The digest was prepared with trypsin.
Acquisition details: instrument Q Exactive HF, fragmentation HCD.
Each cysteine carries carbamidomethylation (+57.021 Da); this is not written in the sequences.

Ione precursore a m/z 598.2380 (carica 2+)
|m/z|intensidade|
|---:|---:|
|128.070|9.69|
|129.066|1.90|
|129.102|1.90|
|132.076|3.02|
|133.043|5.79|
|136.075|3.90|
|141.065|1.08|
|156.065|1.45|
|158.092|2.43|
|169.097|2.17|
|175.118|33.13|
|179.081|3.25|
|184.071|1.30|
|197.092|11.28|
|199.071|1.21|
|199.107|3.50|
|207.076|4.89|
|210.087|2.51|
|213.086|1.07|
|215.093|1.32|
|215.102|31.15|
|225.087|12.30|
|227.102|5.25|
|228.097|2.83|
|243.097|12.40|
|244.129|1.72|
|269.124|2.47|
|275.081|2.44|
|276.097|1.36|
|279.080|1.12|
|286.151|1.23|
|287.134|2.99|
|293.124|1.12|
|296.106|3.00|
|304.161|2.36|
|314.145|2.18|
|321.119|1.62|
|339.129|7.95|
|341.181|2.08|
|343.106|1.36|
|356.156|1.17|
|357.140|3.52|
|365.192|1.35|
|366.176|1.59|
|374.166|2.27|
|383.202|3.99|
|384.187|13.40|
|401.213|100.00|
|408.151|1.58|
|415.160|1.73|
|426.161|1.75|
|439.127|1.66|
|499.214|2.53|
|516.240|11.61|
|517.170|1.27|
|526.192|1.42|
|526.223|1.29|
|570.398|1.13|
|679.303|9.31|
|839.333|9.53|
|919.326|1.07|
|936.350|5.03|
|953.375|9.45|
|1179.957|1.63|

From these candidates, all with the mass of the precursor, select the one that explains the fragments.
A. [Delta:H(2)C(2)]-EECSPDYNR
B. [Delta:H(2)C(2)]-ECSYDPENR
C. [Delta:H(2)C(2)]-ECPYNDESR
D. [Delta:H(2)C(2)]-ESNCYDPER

D
Matched ions (b and y): 2 for A, 2 for B, 2 for C and 11 for D.

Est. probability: 0.90
Fragment annotation:
- 128.070: a1
- 133.043: C(cam) immonium
- 136.075: Y immonium
- 156.065: b1
- 158.092: y1-NH3
- 175.118: y1
- 199.107: PE-CO internal
- 213.086: DP internal
- 215.102: a2
- 225.087: b2-H2O
- 227.102: PE internal
- 243.097: b2
- 275.081: NC internal
- 286.151: y2-H2O
- 287.134: y2-NH3
- 304.161: y2
- 339.129: b3-H2O
- 357.140: b3
- 383.202: y3-H2O
- 384.187: y3-NH3
- 401.213: y3
- 439.127: CYD internal
- 499.214: y4-NH3
- 516.240: y4
- 517.170: b4
- 679.303: y5
- 839.333: y6
- 936.350: y7-NH3
- 953.375: y7